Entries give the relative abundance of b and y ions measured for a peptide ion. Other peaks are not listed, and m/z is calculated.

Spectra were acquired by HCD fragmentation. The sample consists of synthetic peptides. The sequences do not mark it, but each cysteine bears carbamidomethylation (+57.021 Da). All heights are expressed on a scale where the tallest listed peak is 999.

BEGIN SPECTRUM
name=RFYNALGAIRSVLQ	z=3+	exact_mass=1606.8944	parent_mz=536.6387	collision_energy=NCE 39
"mz","I(rel)","assignment"
"147.076","609","y1"
"260.160","130","y2"
"291.145","60","b4^2"
"304.177","70","b2"
"326.664","30","b5^2"
"411.716","30","b7^2"
"467.240","210","b3"
"581.283","809","b4"
"581.828","300","b10^2"
"602.362","140","y5"
"625.344","639","b11^2"
"652.320","989","b5"
"652.870","50","y12^2"
"674.878","350","b12^2"
"715.446","210","y6"
"731.420","150","b13^2"
"765.404","90","b6"
"786.483","130","y7"
"822.426","130","b7"
"843.505","999","y8"
"893.463","100","b8"
"956.589","90","y9"
"1006.547","40","b9"
"1348.748","20","b12"
END SPECTRUM

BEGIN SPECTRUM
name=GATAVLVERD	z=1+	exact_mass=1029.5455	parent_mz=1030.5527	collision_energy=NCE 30
"mz","I(rel)","assignment"
"290.146","769","y2"
"301.151","689","b4"
"400.219","879","b5"
"419.188","150","y3"
"513.303","789","b6"
"612.372","290","b7"
"897.515","999","b9"
END SPECTRUM

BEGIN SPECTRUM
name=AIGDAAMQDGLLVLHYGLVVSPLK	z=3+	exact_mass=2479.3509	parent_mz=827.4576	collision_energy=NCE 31
"mz","I(rel)","assignment"
"147.113","370","y1"
"185.128","949","b2"
"242.150","230","b3"
"260.197","150","y2"
"357.177","330","b4"
"357.250","999","y3"
"428.214","180","b5"
"444.282","729","y4"
"499.251","110","b6"
"543.350","260","y5"
"556.827","160","y10^2"
"613.369","110","y11^2"
"642.419","190","y6"
"662.903","110","y12^2"
"719.445","130","y13^2"
"755.503","60","y7"
"775.987","50","y14^2"
"804.498","340","y15^2"
"812.524","460","y8"
"862.011","310","y16^2"
"873.377","20","b9"
"926.041","260","y17^2"
"930.399","20","b10"
"975.587","559","y9"
"991.561","529","y18^2"
"1019.046","40","b20^2"
"1027.079","330","y19^2"
"1062.598","190","y20^2"
"1112.646","709","y10"
"1120.111","60","y21^2"
"1148.622","420","y22^2"
"1156.567","30","b12"
"1167.630","20","b23^2"
"1225.730","699","y11"
"1324.799","400","y12"
"1437.883","260","y13"
"1607.988","110","y15"
"1723.015","120","y16"
"1851.074","30","y17"
"1982.114","30","y18"
END SPECTRUM

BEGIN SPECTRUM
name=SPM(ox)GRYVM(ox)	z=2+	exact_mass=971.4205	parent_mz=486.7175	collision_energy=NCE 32
"mz","I(rel)","assignment"
"166.053","390","y1"
"185.092","180","b2"
"265.122","70","y2"
"332.127","20","b3"
"354.660","50","b6^2"
"394.675","30","y6^2"
"404.195","30","b7^2"
"443.202","999","y7^2"
"545.250","50","b5"
"584.286","40","y4"
"641.308","629","y5"
"708.313","80","b6"
"788.343","460","y6"
"807.382","90","b7"
"885.396","40","y7"
END SPECTRUM

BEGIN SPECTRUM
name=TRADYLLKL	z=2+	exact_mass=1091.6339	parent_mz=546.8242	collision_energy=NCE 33
"mz","I(rel)","assignment"
"132.102","50","y1"
"258.156","20","b2"
"260.197","430","y2"
"360.687","10","b6^2"
"373.281","50","y3"
"444.220","240","b4"
"607.283","350","b5"
"649.428","10","y5"
"720.367","789","b6"
"833.452","999","b7"
"961.547","40","b8"
END SPECTRUM

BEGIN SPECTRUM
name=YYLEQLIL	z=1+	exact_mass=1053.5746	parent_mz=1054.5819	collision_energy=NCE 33
"mz","I(rel)","assignment"
"245.186","100","y2"
"327.134","999","b2"
"440.218","639","b3"
"569.261","390","b4"
"697.319","450","b5"
"810.403","519","b6"
"923.487","100","b7"
END SPECTRUM

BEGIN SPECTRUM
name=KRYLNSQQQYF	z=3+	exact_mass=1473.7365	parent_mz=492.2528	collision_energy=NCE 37
"mz","I(rel)","assignment"
"166.086","999","y1"
"285.203","50","b2"
"329.150","110","y2"
"381.716","80","b6^2"
"445.746","250","b7^2"
"509.775","250","b8^2"
"561.351","70","b4"
"573.804","40","b9^2"
"675.394","180","b5"
"762.426","70","b6"
"890.484","230","b7"
"1018.543","110","b8"
END SPECTRUM

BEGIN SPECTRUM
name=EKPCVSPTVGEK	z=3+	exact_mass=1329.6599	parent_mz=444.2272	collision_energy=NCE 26
"mz","I(rel)","assignment"
"147.113","60","y1"
"258.145","40","b2"
"276.155","20","y2"
"315.676","320","y6^2"
"333.177","180","y3"
"359.193","60","y7^2"
"432.245","170","y4"
"515.228","60","b4"
"528.263","80","b10^2"
"533.293","190","y5"
"537.268","60","y10^2"
"614.297","80","b5"
"630.346","999","y6"
"701.329","20","b6"
"717.378","220","y7"
"816.446","10","y8"
END SPECTRUM

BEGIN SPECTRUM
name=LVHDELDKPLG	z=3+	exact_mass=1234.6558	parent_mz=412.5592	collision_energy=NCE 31
"mz","I(rel)","assignment"
"189.123","80","y2"
"213.160","30","b2"
"233.126","130","b4^2"
"286.176","999","y3"
"297.648","100","b5^2"
"350.219","170","b3"
"411.703","20","b7^2"
"414.271","170","y4"
"465.246","270","b4"
"512.259","370","y9^2"
"524.277","70","b9^2"
"529.298","460","y5"
"561.793","260","y10^2"
"594.288","599","b5"
"642.382","80","y6"
"707.372","60","b6"
"771.425","30","y7"
"822.399","80","b7"
"886.452","160","y8"
"950.494","30","b8"
END SPECTRUM

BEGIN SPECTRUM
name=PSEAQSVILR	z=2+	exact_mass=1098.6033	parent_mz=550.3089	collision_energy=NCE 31
"mz","I(rel)","assignment"
"175.119","170","y1"
"185.092","420","b2"
"288.203","100","y2"
"314.135","280","b3"
"385.172","210","b4"
"401.287","170","y3"
"500.355","130","y4"
"513.230","90","b5"
"587.388","569","y5"
"600.262","20","b6"
"699.331","10","b7"
"715.446","509","y6"
"786.483","639","y7"
"812.415","20","b8"
"915.526","639","y8"
"925.499","10","b9"
"1002.558","999","y9"
END SPECTRUM